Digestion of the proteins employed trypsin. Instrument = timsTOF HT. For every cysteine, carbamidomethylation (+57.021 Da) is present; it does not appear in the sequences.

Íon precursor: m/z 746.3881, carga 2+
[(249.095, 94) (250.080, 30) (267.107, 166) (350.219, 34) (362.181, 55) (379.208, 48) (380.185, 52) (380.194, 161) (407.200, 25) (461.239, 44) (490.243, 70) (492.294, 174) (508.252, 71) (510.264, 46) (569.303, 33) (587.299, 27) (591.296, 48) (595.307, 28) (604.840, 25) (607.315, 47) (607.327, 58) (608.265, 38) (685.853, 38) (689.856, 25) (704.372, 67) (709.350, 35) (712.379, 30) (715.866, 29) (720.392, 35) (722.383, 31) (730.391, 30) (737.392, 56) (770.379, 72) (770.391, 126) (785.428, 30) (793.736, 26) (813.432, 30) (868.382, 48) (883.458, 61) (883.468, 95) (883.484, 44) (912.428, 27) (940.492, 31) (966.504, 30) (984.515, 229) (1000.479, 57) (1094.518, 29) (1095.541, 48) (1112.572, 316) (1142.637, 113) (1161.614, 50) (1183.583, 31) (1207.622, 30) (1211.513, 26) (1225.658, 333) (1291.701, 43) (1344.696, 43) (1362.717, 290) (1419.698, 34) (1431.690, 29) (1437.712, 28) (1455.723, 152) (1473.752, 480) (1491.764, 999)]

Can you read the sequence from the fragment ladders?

The 2+ precursor ion, m/z 746.3881, has neutral mass 1490.762 Da.

The y ions, taken from the C-terminus, build up from water plus a proton (19.018):
y? 379.208: +360.190 = a gap that this step does not resolve
y? 492.294: +113.086 = L/I
y? 607.315: +115.021 = D
y? 770.379: +163.064 = Y
y? 883.468: +113.089 = L/I
y? 984.515: +101.047 = T
y? 1112.572: +128.057 = Q
y? 1225.658: +113.086 = L/I
y? 1362.717: +137.059 = H
Taking the last y ion from MH+ leaves 129.05 = E

From a start of one proton (1.007), the b ions read from the N-terminal end:
b2 267.107: +266.100 = maybe E + H; order not shown
b3 380.194: +113.087 = L/I
b4 508.252: +128.058 = Q
b6 722.383: +214.131 = maybe L/I + T; order not shown
b8 1000.479: +278.096 = maybe D + Y, or F + M; order not shown

Sequence with mass gaps: EHLQTLYDL[360.190 Da]. Leu and Ile weigh the same, so both are written L.

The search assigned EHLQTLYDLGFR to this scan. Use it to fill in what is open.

360.190: GFR, 360.191 by calculation
The whole peptide comes to 1490.752 Da, against 1490.762 measured.

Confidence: 0.99
Fragment assignments: b2-H2O = 249.10 | b2 = 267.11 | b3-H2O = 362.18 | y3 = 379.21 | b3 = 380.19 | b4-H2O = 490.24 | y4 = 492.29 | b4 = 508.25 | y5 = 607.32 | b6-H2O = 704.37 | b6 = 722.38 | y6 = 770.38 | y7 = 883.47 | y8-H2O = 966.50 | y8 = 984.52 | b8 = 1000.48 | b9-H2O = 1095.54 | y9 = 1112.57 | y10 = 1225.66 | y11-H2O = 1344.70 | y11 = 1362.72 | precursor = 1491.76